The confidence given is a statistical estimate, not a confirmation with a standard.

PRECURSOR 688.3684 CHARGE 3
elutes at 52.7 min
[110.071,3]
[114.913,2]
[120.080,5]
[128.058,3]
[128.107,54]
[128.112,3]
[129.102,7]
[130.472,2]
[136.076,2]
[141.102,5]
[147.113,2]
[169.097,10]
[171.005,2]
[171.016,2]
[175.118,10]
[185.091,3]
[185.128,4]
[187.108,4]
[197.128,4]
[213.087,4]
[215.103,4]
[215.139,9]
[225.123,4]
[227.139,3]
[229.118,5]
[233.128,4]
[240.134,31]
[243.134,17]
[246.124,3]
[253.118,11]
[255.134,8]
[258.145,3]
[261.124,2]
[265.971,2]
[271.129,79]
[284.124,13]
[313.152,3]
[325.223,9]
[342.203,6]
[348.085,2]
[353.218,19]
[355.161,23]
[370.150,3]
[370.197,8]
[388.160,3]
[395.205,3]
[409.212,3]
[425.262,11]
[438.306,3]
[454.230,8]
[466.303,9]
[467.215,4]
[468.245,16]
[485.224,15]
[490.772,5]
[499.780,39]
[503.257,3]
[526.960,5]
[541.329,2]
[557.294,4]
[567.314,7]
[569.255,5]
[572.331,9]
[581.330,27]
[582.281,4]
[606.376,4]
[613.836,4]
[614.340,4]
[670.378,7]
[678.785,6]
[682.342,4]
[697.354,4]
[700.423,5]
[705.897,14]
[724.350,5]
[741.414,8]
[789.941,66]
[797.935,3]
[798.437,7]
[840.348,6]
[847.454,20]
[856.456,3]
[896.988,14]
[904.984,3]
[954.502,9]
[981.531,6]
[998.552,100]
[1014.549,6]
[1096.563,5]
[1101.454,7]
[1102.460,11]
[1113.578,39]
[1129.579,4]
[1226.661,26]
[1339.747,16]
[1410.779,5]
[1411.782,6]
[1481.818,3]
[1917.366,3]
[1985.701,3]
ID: [Acetyl]-IDVDPAALLDPSNKFHLR
Estimated confidence: high
Formula: C93H147N25O28
Precursor mass error: -0.7 ppm
Neutral mass: 2062.083 Da
Residues the ladder does not order: P11-N13, H16-L17
Fragment ions:
- Imm-H, 110.071
- Imm-F, 120.080
- a1+, 128.107
- int. PA-CO, 141.102
- int. PA, 169.097
- y1+, 175.118
- int. PS, 185.091
- int. AL, 185.128
- int. DV-CO, 187.108
- int. DP, 213.087
- int. DV, 215.103
- int. LD, 229.118
- int. PAA, 240.134
- a2+, 243.134
- b2-H2O+, 253.118
- b2+, 271.129
- int. DPA, 284.124
- a3+, 342.203
- int. PAAL, 353.218
- int. DPAA, 355.161
- b3+, 370.197
- y3+, 425.262
- int. PAALL, 466.303
- b4-H2O+, 467.215
- b4+, 485.224
- y8-H2O++, 490.772
- y8++, 499.780
- y9++, 557.294
- y4+, 572.331
- int. PAALLD, 581.330
- b5+, 582.281
- y10++, 613.836
- y10++ 13C, 614.340
- y11++, 670.378
- y5+, 700.423
- y12++, 705.897
- b7+, 724.350
- y13++, 741.414
- y14++, 789.941
- y15++, 847.454
- y16++, 896.988
- y17++, 954.502
- y8-NH3+, 981.531
- y8+, 998.552
- y9-NH3+, 1096.563
- y9+, 1113.578
- y10+, 1226.661
- y11+, 1339.747
- y12+, 1410.779
- y12+ 13C, 1411.782
- y13+, 1481.818

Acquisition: Sample origin: Prevotella intermedia ATCC 25611 = DSM 20706. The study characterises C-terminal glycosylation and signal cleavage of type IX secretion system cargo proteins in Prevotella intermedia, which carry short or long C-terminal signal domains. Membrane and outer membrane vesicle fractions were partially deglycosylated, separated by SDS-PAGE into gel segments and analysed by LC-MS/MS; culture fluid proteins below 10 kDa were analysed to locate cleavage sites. Sample details: strain: ATCC 25611; medium: brain-heart infusion and tryptic soy broth with hemin, vitamin K and cysteine; time: 24 h growth. The digest was prepared with trypsin. Tandem mass spectra were obtained on Orbitrap Fusion Lumos.